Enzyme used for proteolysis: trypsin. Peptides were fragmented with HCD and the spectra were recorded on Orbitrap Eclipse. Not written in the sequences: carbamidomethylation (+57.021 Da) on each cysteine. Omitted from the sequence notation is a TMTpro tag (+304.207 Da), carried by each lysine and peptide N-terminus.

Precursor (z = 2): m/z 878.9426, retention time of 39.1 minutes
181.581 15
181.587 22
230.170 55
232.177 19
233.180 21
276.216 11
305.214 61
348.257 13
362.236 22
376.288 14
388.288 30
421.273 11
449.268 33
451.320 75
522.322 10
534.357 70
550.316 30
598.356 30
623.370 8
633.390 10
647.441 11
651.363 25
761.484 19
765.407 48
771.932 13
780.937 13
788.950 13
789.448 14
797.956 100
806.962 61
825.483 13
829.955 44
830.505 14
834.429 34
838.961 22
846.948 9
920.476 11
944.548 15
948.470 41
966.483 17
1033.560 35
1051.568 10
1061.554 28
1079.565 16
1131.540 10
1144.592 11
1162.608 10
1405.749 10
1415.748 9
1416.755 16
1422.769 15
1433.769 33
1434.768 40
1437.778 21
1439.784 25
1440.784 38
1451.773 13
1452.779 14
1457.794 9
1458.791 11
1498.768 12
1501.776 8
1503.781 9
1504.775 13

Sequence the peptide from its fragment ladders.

Precursor (2+) at m/z 878.9426: neutral mass 1755.871 Da.

y series | from C-terminus | start H2O + H+ (19.018):
y1 451.320: +432.302 = K(+304.21)
y2 598.356: +147.036 = M(+15.99)
y4 825.483: +227.127 = a gap consistent with A + R, or L/I + N, or Q + V
Remaining mass between the last y ion and MH+: 931.39 = an unresolved gap

b ions: N-terminus first, starting mass one proton (1.007):
b1 362.236: +361.229 = G with the terminal +304.21
b2 449.268: +87.032 = S
b3 550.316: +101.048 = T
b4 651.363: +101.047 = T
b5 765.407: +114.044 = N

Joining the ladders at b 765.407 and y 825.483: 167.00 = S(+79.97)

Partial sequence: GSTTNS[+79.9663]<gap 227.127>M[+15.9949]K.

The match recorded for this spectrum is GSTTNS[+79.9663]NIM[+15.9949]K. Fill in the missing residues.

NI weighs 227.127, for the gap of 227.127.
Its calculated mass is 1755.872 Da, and the precursor gives 1755.871.

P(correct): 99%
Ion assignments:
305.214 whole tag
362.236 b1+
421.273 a2+
449.268 b2+
451.320 y1+
522.322 a3+
534.357 y2-CH4SO+
550.316 b3+
598.356 y2+
623.370 a4+
647.441 y3-CH4SO+
651.363 b4+
761.484 y4-CH4SO+
765.407 b5+
825.483 y4+
829.955 parent-H3PO4++
834.429 b6-H3PO4+
846.948 parent-CH4SO++
948.470 b7-H3PO4+
1061.554 b8-H3PO4+